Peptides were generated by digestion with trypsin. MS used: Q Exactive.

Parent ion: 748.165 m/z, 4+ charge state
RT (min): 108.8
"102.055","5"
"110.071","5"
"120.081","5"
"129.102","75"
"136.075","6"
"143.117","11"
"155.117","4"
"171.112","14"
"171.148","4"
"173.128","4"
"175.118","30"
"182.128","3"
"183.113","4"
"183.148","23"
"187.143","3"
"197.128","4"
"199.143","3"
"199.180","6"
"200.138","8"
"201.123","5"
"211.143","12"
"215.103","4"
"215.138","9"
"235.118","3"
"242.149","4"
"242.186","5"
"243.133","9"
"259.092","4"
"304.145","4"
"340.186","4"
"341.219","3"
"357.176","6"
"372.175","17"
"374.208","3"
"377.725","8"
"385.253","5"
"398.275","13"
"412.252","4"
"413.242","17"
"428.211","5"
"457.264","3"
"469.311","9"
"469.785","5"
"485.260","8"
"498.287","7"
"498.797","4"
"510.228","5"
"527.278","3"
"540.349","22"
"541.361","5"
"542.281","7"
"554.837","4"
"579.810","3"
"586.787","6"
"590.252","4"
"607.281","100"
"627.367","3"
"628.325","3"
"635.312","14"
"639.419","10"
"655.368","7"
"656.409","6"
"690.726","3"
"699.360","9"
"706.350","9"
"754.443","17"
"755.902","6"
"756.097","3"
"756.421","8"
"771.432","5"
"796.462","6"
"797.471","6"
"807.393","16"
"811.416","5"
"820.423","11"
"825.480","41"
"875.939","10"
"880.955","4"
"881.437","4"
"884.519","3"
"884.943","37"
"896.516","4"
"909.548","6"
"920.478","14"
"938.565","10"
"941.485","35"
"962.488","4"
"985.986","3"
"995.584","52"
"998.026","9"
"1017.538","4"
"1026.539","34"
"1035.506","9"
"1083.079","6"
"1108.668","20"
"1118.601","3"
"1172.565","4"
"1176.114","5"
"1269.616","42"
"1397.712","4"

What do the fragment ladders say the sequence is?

For precursor m/z 748.165 and charge 4+: neutral mass 2988.631 Da.

Start at 19.018 (water plus a proton) and follow the y series from the C-terminus:
y1 175.118: +156.100 = R
y 510.228: +335.110 = an unassigned stretch
y 607.281: +97.053 = P
y 706.350: +99.069 = V
y 807.393: +101.043 = T
y 920.478: +113.085 = L/I
y 1035.506: +115.028 = D
y 1172.565: +137.059 = H
y 1269.616: +97.051 = P
y 1397.712: +128.096 = K
Last y -> MH+ (whole peptide): 1591.93 = an unassigned stretch

Stepping through the b ions from the N-terminus, beginning from a proton (1.007):
b2 200.138: +199.131 = a gap that may be A + K (this step gives no order)
b4 398.275: +198.137 = perhaps V + V
b5 469.311: +71.036 = A
b6 540.349: +71.038 = A
b7 639.419: +99.070 = V
b8 754.443: +115.024 = D
b9 825.480: +71.037 = A
b10 938.565: +113.085 = L/I
b11 995.584: +57.019 = G
b12 1108.668: +113.084 = L/I

The complement of y 1397.712 lies 484.27 from b 1108.668: an unassigned stretch

So far the sequence reads [gap 199.131][gap 198.137]AAVDALGL[gap 484.27]KPHDLTVP[gap 335.110]R, with masses in place of the unread parts. Any L could be I.

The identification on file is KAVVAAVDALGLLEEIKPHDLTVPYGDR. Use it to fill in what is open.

199.131 Da is KA, whose residues add up to 199.132.
198.137 Da is VV, whose residues add up to 198.137.
484.27 Da is LEEI, whose residues add up to 484.253.
335.110 Da is YGD, whose residues add up to 335.112.
Total: 2988.628 Da calculated, 2988.631 Da from the precursor.

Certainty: almost certain, 99%
Marked peaks: [(175.118, "y1"), (510.228, "y4"), (607.281, "y5"), (304.145, "y5(2+)"), (706.350, "y6"), (807.393, "y7"), (920.478, "y8"), (1035.506, "y9"), (1172.565, "y10"), (586.787, "y10(2+)"), (1269.616, "y11"), (635.312, "y11(2+)"), (1397.712, "y12"), (699.360, "y12(2+)"), (755.902, "y13(2+)"), (820.423, "y14(2+)"), (884.943, "y15(2+)"), (941.485, "y16(2+)"), (998.026, "y17(2+)"), (1026.539, "y18(2+)"), (1083.079, "y19(2+)"), (1118.601, "y20(2+)"), (1176.114, "y21(2+)"), (200.138, "b2"), (398.275, "b4"), (469.311, "b5"), (540.349, "b6"), (639.419, "b7"), (754.443, "b8"), (377.725, "b8(2+)"), (825.480, "b9"), (413.242, "b9(2+)"), (938.565, "b10"), (469.785, "b10(2+)"), (995.584, "b11"), (1108.668, "b12"), (554.837, "b12(2+)"), (690.726, "b20(3+)"), (590.252, "y5-NH3"), (811.416, "y14-H2O(2+)"), (875.939, "y15-H2O(2+)"), (1017.538, "y18-H2O(2+)"), (182.128, "b2-H2O"), (183.113, "b2-NH3"), (143.117, "int. AV-CO"), (171.112, "int. AV"), (171.148, "int. VV-CO"), (173.128, "int. TV-CO"), (187.143, "int. LT-CO"), (197.128, "int. VP"), (199.143, "int. VV"), (201.123, "int. TV"), (215.103, "int. VD"), (215.138, "int. LT"), (235.118, "int. PH"), (242.149, "int. VAA"), (242.186, "int. IK"), (243.133, "int. LE"), (259.092, "int. EE"), (341.219, "int. AVVA"), (357.176, "int. AAVD"), (372.175, "int. LEE"), (485.260, "int. LLEE"), (102.055, "imm E"), (110.071, "imm H"), (136.075, "imm Y")]